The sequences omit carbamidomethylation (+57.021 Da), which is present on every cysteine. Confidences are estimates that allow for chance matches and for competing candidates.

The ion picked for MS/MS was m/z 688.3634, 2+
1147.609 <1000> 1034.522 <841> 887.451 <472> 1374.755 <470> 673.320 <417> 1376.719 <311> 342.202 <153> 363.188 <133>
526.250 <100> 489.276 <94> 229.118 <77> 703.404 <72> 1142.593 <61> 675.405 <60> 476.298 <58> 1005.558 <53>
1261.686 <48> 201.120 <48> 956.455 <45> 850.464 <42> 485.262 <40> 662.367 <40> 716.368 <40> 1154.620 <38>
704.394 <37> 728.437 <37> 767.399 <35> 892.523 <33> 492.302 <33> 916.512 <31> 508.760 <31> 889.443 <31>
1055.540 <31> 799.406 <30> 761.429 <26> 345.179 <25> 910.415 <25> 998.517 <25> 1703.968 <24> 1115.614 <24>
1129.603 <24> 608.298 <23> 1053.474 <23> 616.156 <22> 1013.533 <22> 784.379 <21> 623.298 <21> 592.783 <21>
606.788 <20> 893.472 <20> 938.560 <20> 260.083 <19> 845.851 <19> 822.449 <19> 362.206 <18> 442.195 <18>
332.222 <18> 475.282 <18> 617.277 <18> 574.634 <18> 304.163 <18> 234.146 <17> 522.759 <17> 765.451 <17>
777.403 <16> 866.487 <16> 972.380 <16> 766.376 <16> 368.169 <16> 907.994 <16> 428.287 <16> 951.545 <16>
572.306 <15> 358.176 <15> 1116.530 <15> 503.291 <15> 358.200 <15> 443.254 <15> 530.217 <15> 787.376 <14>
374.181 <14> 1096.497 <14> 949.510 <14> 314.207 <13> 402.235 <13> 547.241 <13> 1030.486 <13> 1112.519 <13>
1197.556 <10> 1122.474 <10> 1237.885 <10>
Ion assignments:
y2+ +SK 234.146
y3+ +E 363.188
y4+ +Y 526.250
y5+ +F 673.320
y6+ +K(hib) 887.451
y7+ +F 1034.522
y8+ +I 1147.609
b2+ +DI 229.118
b3+ +I 342.202
b4+ +F 489.276
b5+ +K(hib) 703.404
b6+ +F 850.464
b7+ +Y 1013.533
b8+ +E 1142.593
y3-H2O+ 345.179
y7-H2O++ 508.760
y8-H2O+ 1129.603
b9-NH3++ 606.788
a2+ 201.120
a3+ 314.207
a5+ 675.405
internal FK(hib) 362.206
Putative peptide: DIIFK(hib)FYESK - 0.90
Modified residues: hydroxyisobutyrylation on K5
Theoretical neutral mass: 1374.7071 Da
Explained intensity: 62%
Backbone bonds with an ion: 7 of 9
Protein: COP9 signalosome complex subunit 1 (Gps1, Q99LD4)
Position in protein: 308-317
Observed mass: 1374.712 Da
Stretches of unproven order: D1-I2, S9-K10

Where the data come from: The sample material stems from Mus musculus. Recorded for this sample: material: kidney. The digesting enzyme was trypsin. What were the spectra measured on? timsTOF Pro. Where isotope peaks gave a fragment's charge, it was converted to its singly charged m/z.